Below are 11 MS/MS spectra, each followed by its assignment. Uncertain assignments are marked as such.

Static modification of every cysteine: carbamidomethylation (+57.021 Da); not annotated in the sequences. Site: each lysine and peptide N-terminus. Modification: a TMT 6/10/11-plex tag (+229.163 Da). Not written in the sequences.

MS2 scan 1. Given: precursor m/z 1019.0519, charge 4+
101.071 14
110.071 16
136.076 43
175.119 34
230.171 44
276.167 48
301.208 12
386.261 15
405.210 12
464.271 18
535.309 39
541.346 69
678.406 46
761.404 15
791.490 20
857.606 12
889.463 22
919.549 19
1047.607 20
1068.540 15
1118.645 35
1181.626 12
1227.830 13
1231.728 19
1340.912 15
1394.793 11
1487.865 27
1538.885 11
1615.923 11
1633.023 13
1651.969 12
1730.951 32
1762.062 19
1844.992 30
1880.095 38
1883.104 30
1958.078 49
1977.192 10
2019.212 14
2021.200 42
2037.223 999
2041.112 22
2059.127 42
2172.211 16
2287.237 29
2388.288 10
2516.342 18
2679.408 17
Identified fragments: 175.119 = y1 +R, 541.346 = y5, 678.406 = y6 +H, 791.490 = y7 +I, 919.549 = y8 +Q, 1047.607 = y9 +Q, 1118.645 = y10 +A, 1231.728 = y11 +L, 1394.793 = y12 +Y, 301.208 = b1 +A, 464.271 = b2 +Y, 535.309 = b3 +A, 761.404 = b5 +PE, 889.463 = b6 +Q, 1487.865 = b9 +LQK, 1615.923 = b10 +Q, 1730.951 = b11 +D, 1844.992 = b12 +N, 1958.078 = b13 +L, 2059.127 = b14 +T, 2172.211 = b15 +I, 2287.237 = b16 +D, 2388.288 = b17 +T, 2516.342 = b18 +Q, 2679.408 = b19 +Y, 2041.112 = b14-H2O, 101.071 = imm Q, 110.071 = imm H, 136.076 = imm Y, 230.171 = tag ion
Possible sequences:
1. AYAPEQLQKQDNLTIDTQYYLAQQIHPVVAR | 99%
Calculated mass: 4072.1788 Da | Bond coverage: 24 of 30 | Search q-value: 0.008 | Order not shown by the fragments: P4-E5, L7-K9, P27-A30

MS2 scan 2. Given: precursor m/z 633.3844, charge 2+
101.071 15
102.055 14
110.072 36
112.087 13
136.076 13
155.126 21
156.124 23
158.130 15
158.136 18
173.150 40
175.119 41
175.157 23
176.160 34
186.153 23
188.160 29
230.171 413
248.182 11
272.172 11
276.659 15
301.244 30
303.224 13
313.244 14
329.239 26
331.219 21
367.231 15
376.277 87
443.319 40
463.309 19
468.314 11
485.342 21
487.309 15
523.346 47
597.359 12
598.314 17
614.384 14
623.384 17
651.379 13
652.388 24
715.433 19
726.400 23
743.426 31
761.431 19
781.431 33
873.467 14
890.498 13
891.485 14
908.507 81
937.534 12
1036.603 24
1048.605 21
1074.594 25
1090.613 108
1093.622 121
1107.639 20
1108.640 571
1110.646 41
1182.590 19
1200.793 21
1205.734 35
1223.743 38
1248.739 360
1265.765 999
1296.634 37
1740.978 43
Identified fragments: none made
Possible sequences: unidentified

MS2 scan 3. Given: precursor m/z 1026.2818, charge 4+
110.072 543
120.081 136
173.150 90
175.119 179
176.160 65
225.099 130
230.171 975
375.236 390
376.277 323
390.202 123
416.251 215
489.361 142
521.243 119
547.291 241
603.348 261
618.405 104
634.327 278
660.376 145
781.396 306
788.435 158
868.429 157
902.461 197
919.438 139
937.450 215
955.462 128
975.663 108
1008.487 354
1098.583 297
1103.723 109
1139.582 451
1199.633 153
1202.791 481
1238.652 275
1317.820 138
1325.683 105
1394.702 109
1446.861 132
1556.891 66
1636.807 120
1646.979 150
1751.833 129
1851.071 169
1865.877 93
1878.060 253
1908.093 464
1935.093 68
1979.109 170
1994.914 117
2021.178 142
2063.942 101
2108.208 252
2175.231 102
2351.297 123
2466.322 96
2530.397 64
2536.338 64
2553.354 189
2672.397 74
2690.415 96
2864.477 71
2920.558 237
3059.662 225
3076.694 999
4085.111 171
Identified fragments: 376.277 = y1 +K, 489.361 = y2 +I, 618.405 = y3 +E, 975.663 = y4 +K, 1103.723 = y5 +Q, 1202.791 = y6 +V, 1317.820 = y7 +D, 1446.861 = y8 +E, 1646.979 = y10 +SI, 1851.071 = y12 +GF, 1908.093 = y13 +G, 2021.178 = y14 +L, 2108.208 = y15 +S, 2351.297 = y17 +NE, 2466.322 = y18 +D, 2553.354 = y19 +S, 2690.415 = y20 +H, 2864.477 = y22 +SS, 390.202 = b1 +C, 521.243 = b2 +M, 634.327 = b3 +L, 781.396 = b4 +F, 868.429 = b5 +S, 955.462 = b6 +S, 1139.582 = b8 +AL, 1238.652 = b9 +V, 1325.683 = b10 +S, 1636.807 = b13 +SHS, 1751.833 = b14 +D, 1865.877 = b15 +N, 1994.914 = b16 +E, 2536.338 = y19-NH3, 2672.397 = y20-H2O, 937.450 = b6-H2O, 1008.487 = b7-H2O, 1394.702 = b11-H2O, 2063.942 = b17-H2O, 225.099 = SH internal, 110.072 = imm H, 120.081 = imm F, 230.171 = tag ion
Possible sequences:
1. CMLFSSALVSSHSDNESLGGFSIEDVQKEIK | 99%
Calculated mass: 4101.1007 Da | Bond coverage: 27 of 30 | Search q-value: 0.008 | Order not shown by the fragments: A7-L8, G20-F21, S22-I23

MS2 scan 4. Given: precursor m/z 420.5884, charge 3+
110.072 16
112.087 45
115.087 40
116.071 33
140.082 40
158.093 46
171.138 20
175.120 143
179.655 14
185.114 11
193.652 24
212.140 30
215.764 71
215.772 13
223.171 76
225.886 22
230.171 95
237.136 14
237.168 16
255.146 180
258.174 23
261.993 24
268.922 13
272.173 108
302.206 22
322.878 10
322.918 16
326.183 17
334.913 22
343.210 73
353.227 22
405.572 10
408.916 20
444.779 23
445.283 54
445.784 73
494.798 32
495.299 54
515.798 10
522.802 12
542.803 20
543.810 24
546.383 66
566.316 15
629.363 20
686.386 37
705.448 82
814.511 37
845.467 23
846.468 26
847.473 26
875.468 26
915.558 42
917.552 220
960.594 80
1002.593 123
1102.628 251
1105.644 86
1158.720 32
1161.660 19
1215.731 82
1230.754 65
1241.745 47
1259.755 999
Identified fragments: 175.120 = y1 +R, 272.173 = y2 +P, 343.210 = y3 +A, 814.511 = y5 +NK, 917.552 = b4, 494.798 = b5(2+) +A, 158.093 = y1-NH3, 255.146 = y2-NH3, 326.183 = y3-NH3, 1259.755 = p, 112.087 = imm R-NH3, 230.171 = tag ion
Possible sequences:
1. SENKAPR | 60%

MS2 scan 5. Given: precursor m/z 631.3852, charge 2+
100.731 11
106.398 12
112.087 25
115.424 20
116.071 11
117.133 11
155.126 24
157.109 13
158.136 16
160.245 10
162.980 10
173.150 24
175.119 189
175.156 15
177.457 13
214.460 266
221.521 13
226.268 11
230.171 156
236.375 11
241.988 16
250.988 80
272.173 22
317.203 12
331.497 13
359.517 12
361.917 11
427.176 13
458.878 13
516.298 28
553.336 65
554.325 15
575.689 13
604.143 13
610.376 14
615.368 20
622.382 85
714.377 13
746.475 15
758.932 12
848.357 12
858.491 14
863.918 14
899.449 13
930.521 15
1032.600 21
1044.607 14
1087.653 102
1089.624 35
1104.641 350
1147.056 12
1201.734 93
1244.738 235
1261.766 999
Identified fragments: none made
Possible sequences: no confident match

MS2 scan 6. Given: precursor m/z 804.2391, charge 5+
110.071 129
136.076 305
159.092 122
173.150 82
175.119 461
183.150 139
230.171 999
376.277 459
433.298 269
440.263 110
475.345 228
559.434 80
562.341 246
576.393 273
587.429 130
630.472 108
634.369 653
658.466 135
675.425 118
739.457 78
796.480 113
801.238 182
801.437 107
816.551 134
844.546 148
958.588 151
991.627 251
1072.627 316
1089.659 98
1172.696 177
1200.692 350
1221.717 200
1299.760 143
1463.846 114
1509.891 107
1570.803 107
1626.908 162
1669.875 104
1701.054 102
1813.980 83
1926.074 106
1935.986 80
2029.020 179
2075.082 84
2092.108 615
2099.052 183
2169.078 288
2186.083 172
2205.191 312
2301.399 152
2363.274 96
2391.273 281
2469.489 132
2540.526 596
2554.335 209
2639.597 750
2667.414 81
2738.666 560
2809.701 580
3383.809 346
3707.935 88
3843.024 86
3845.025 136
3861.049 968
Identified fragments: 175.119 = y1 +R, 440.263 = y4 +PPA, 634.369 = y6 +PP, 991.627 = y7 +K, 1221.717 = y9 +TE, 1463.846 = y11 +LE, 1626.908 = y12 +Y, 1926.074 = y14 +LW, 587.429 = b1 +K, 658.466 = b2 +A, 844.546 = b3 +W, 958.588 = b4 +N, 1072.627 = b5 +N, 1200.692 = b6 +Q, 1299.760 = b7 +V, 2092.108 = b11, 2205.191 = b12 +L, 2391.273 = b13 +W, 2554.335 = b14 +Y, 2667.414 = b15 +L, 3383.809 = b19, 2075.082 = b11-NH3, 559.434 = a1, 630.472 = a2, 816.551 = a3, 1172.696 = a6, 2363.274 = a13, 136.076 = imm Y, 159.092 = imm W, 230.171 = tag ion
Possible sequences:
1. KAWNNQVCCKDLWYLETEKPPPPAR | 99%
Calculated mass: 4016.1576 Da | Bond coverage: 17 of 24 | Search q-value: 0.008 | Order not shown by the fragments: C8-D11, T17-E18, P22-A24

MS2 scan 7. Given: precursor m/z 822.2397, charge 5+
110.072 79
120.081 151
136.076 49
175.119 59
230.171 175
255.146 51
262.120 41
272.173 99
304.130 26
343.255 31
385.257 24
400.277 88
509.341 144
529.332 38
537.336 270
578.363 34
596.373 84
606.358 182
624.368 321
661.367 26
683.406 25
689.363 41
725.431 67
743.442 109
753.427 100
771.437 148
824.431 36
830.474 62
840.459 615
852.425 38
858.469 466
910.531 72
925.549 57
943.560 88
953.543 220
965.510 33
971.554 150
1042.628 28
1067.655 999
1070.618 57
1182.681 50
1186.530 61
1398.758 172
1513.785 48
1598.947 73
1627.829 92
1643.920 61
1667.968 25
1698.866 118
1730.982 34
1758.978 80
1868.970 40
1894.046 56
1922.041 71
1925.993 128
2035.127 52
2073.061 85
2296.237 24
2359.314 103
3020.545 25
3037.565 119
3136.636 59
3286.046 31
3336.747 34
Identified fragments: 175.119 = y1 +R, 272.173 = y2 +P, 385.257 = y3 +I, 1067.655 = y7, 1182.681 = y8 +D, 1398.758 = y10 +SE, 1513.785 = y11 +D, 1627.829 = y12 +N, 1698.866 = y13 +A, 1868.970 = y15 +GL, 1925.993 = y16 +G, 2073.061 = y17 +F, 3037.565 = y23, 3136.636 = y24 +V, 3336.747 = y26 +SL, 343.255 = b1 +L, 400.277 = b2 +G, 537.336 = b3 +H, 624.368 = b4 +S, 771.437 = b5 +F, 858.469 = b6 +S, 971.554 = b7 +L, 1070.618 = b8 +V, 1598.947 = b11 +GNK, 1758.978 = b12 +C, 1922.041 = b13 +Y, 2035.127 = b14 +L, 2296.237 = b17 +FGG, 255.146 = y2-NH3, 3020.545 = y23-NH3, 606.358 = b4-H2O, 753.427 = b5-H2O, 840.459 = b6-H2O, 953.543 = b7-H2O, 509.341 = a3, 596.373 = a4, 743.442 = a5, 830.474 = a6, 943.560 = a7, 1042.628 = a8, 1730.982 = a12, 1894.046 = a13, 262.120 = FGG internal, 529.332 = GNK internal, 683.406 = PKNN internal, 689.363 = GNKC internal, 110.072 = imm H, 120.081 = imm F, 136.076 = imm Y, 230.171 = tag ion
Possible sequences:
1. LGHSFSLVGNKCYLFGGLANDSEDPKNNIPR | 99%
Calculated mass: 4106.1616 Da | Bond coverage: 24 of 30 | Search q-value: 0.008 | Order not shown by the fragments: G9-K11, S22-E23, P25-N28

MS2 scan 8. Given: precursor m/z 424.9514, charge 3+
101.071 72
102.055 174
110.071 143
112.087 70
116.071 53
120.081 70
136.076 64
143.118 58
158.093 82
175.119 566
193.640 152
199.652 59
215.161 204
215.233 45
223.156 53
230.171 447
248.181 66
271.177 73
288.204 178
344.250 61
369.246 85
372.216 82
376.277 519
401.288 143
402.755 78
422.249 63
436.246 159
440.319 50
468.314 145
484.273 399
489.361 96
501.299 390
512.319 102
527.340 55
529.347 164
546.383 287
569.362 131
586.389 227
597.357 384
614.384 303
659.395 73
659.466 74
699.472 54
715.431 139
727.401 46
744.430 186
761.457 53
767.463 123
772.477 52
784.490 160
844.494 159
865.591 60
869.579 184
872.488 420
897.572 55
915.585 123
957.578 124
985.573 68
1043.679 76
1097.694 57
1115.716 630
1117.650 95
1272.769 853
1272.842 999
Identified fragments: 376.277 = y1 +K, 489.361 = y2 +I, 546.383 = y3 +G, 659.466 = y4 +L, 193.640 = b1(2+) +R, 614.384 = b3 +VE, 784.490 = b5 +LG, 897.572 = b6 +I, 468.314 = b2-NH3, 597.357 = b3-NH3, 767.463 = b5-NH3, 586.389 = a3, 869.579 = a6, 1272.842 = p, 102.055 = imm E, 112.087 = imm R-NH3, 230.171 = tag ion
Possible sequences:
1. RVELGIK | 70%
2. DRLLGIK | 10%

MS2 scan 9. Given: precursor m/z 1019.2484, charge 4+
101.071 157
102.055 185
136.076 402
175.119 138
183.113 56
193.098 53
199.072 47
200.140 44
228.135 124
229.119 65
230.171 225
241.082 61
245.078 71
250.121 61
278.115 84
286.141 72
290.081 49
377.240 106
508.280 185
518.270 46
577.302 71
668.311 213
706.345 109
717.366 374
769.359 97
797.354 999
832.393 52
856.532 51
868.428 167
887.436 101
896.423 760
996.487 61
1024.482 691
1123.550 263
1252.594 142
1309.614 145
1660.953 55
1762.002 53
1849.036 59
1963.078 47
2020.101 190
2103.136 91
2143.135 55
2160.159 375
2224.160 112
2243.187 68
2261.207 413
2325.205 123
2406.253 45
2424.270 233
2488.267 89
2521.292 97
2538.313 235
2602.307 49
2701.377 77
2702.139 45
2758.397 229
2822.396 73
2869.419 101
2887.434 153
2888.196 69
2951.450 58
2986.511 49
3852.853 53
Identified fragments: 175.119 = y1 +R, 518.270 = y5, 717.366 = y7 +AQ, 832.393 = y8 +D, 1660.953 = y11 +NKK, 1762.002 = y12 +T, 1849.036 = y13 +S, 1963.078 = y14 +N, 2020.101 = y15 +G, 2224.160 = y17 +GM[+15.9949], 2325.205 = y18 +T, 2488.267 = y19 +Y, 2602.307 = y20 +N, 2822.396 = y22 +GY, 2951.450 = y23 +E, 377.240 = b1 +F, 508.280 = b2 +M, 668.311 = b3 +C, 797.354 = b4 +E, 896.423 = b5 +V, 1024.482 = b6 +Q, 1123.550 = b7 +V, 1252.594 = b8 +E, 1309.614 = b9 +G, 2103.136 = y16-CH4SO, 2160.159 = y17-CH4SO, 2261.207 = y18-CH4SO, 2424.270 = y19-CH4SO, 2538.313 = y20-CH4SO, 2701.377 = y21-CH4SO, 2758.397 = y22-CH4SO, 2887.434 = y23-CH4SO, 2986.511 = y24-CH4SO, 769.359 = a4, 868.428 = a5, 996.487 = a6, 200.140 = VQ-CO internal, 228.135 = VQ internal, 229.119 = EV internal, 250.121 = YN-CO internal, 278.115 = YN internal, 286.141 = VEG internal, 290.081 = CE internal, 101.071 = imm Q, 102.055 = imm E, 136.076 = imm Y, 230.171 = tag ion
Possible sequences:
1. FMCEVQVEGYNYTGM[+15.9949]GNSTNKKDAQSNAAR | 99%
Calculated mass: 4072.9650 Da | Bond coverage: 22 of 29 | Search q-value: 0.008 | Order not shown by the fragments: G14-M15, N20-K22, A24-Q25, S26-A29

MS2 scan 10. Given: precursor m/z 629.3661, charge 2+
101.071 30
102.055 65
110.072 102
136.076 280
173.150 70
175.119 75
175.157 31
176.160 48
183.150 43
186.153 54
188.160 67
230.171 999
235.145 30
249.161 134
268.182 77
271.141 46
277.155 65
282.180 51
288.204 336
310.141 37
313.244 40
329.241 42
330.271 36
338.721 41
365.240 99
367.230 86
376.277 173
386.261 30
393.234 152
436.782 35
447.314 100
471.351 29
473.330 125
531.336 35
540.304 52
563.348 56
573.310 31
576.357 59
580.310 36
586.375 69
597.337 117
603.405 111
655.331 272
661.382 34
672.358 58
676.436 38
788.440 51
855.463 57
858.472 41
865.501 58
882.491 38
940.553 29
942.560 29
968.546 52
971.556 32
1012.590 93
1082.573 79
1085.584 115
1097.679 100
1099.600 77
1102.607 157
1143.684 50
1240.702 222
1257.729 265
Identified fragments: none made
Possible sequences: unidentified

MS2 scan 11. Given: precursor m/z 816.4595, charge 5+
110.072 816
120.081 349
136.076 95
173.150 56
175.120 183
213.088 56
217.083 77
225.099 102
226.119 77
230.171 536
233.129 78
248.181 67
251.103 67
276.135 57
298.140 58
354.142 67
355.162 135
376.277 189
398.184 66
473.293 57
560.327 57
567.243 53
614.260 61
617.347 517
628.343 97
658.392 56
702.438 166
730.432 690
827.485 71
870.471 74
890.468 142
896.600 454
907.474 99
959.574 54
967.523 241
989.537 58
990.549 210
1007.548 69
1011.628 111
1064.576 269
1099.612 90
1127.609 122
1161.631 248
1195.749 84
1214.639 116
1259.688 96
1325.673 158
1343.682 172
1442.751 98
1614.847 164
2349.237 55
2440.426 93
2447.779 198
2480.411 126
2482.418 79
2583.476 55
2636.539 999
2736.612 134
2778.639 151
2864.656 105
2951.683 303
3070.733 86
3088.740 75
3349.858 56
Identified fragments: 376.277 = y1 +K, 896.600 = y3 +YK, 1011.628 = y4 +D, 1195.749 = y6 +AL, 2440.426 = y15, 2636.539 = y17 +PV, 2864.656 = y19 +EV, 2951.683 = y20 +S, 3088.740 = y21 +H, 473.293 = b3 +TAA, 560.327 = b4 +S, 617.347 = b5 +G, 730.432 = b6 +I, 827.485 = b7 +P, 990.549 = b8 +Y, 1127.609 = b9 +H, 1214.639 = b10 +S, 1343.682 = b11 +E, 1442.751 = b12 +V, 3070.733 = y21-H2O, 1325.673 = b11-H2O, 702.438 = a6, 1099.612 = a9, 217.083 = SE internal, 225.099 = HS internal, 354.142 = HSE internal, 398.184 = PYH internal, 614.260 = PYHSE internal, 110.072 = imm H, 136.076 = imm Y, 230.171 = tag ion
Possible sequences:
1. TAASGIPYHSEVPVSLKEAVCEVALDYKK | 99%
Calculated mass: 4077.2632 Da | Bond coverage: 15 of 28 | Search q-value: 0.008 | Order not shown by the fragments: T1-A3, P13-V14, S15-V23, A24-L25, Y27-K28

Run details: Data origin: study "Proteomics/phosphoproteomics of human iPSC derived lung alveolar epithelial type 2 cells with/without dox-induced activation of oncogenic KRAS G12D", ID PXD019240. The origin of the sample is Homo sapiens. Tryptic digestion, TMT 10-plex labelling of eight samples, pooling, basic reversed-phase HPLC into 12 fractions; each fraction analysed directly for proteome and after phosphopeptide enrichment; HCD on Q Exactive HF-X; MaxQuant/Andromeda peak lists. Digestion enzyme: trypsin. Tandem mass spectra were obtained on Q Exactive HF-X. Fragments with a clear isotope pattern were recalculated as singly charged ions.